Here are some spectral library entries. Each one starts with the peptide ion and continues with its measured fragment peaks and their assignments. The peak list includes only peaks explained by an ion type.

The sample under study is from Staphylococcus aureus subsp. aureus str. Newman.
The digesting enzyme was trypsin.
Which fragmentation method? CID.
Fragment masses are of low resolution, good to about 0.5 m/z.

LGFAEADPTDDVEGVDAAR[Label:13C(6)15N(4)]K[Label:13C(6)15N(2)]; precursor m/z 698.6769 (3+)
318.09 8 b3
539.30 10 y10++
578.43 6 y5
680.52 31 b13++
686.31 9 b7-H2O
734.59 6 y7
753.40 77 y14++
788.92 100 y15++
844.54 24 y16-H2O++
853.45 99 y16++
863.61 8 y8
888.99 77 y17++
944.52 9 y9-H2O
962.46 14 y9 or y18++
991.13 37 y19++
ID confidence: firm, 99%

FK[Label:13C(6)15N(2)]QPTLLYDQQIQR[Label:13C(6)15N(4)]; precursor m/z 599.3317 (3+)
284.21 14 b2
313.25 28 y2
399.27 18 y6++
412.32 15 b3
418.93 19 b7++
426.32 64 y3
480.75 53 y7++
491.33 26 b4-H2O or b8-H2O++
500.39 32 b8++
537.32 49 y8++
554.40 47 y4
621.84 19 b10++
676.94 19 b11-H2O++
682.46 50 y5
685.96 40 b11++
693.07 28 y11++
723.55 47 b6
733.65 17 b12-H2O++
742.55 32 b12++
756.98 22 y12++
797.57 100 y6
806.57 50 b13++
836.66 65 b7
960.63 69 y7
999.74 20 b8
1114.74 14 b9
ID confidence: firm, 99%

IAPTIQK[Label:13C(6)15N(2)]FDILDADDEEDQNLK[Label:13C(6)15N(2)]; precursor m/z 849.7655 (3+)
624.54 4 b6
625.46 17 y5
626.57 3 y5 iso1
682.57 6 b12++
754.43 9 y6
782.72 31 y20-H2O+++
788.53 100 y20+++
832.74 10 b15++
883.49 12 y7
962.18 10 b17++
998.46 14 y8
1022.57 4 b9
1083.48 9 b19++ or y18++
1113.51 17 y9
1135.66 7 b10
1136.76 3 b10 iso1
1140.94 10 b20++
1182.46 27 y20++
1184.59 8 y10
1197.32 20 b21++
1299.73 7 y11
1300.58 3 y11 iso1
ID confidence: firm, 99%

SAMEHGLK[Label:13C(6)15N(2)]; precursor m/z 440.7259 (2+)
131.04 7 a2
137.16 3 y1-H2O
155.14 4 y1
159.05 11 b2
290.11 3 b3
325.26 15 y3
361.67 86 y6++
397.21 32 y7++
431.66 41 p-H2O++
462.32 21 y4
528.28 5 a5
556.19 11 b5
573.44 6 y5-H2O
591.41 39 y5
613.29 4 b6
708.41 2 b7-H2O
722.46 100 y6
723.47 2 y6 iso1
726.39 25 b7
727.42 1 b7 iso1
793.47 2 y7
ID confidence: firm, 99%

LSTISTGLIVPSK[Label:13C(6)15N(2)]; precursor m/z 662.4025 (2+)
242.26 5 y2
284.21 7 b3-H2O
321.23 5 y3-H2O
339.25 57 y3
397.30 8 b4-H2O
415.32 8 b4
438.35 39 y4
551.51 12 y5
553.38 100 y11-H2O++
562.53 11 y11++
642.44 4 b7-H2O
653.50 13 p-H2O++
721.57 22 y7
755.46 6 b8-H2O
773.55 6 b8
805.62 7 y8-NH3
822.72 18 y8
868.61 17 b9-H2O
886.59 16 b9
909.66 52 y9
967.61 38 b10-H2O
985.68 37 b10
1022.67 8 y10
1123.76 8 y11
ID confidence: firm, 99%

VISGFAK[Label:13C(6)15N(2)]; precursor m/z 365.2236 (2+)
185.14 32 a2
213.08 25 b2
430.35 2 y4
517.32 100 y5
630.43 5 y6
ID confidence: firm, 99%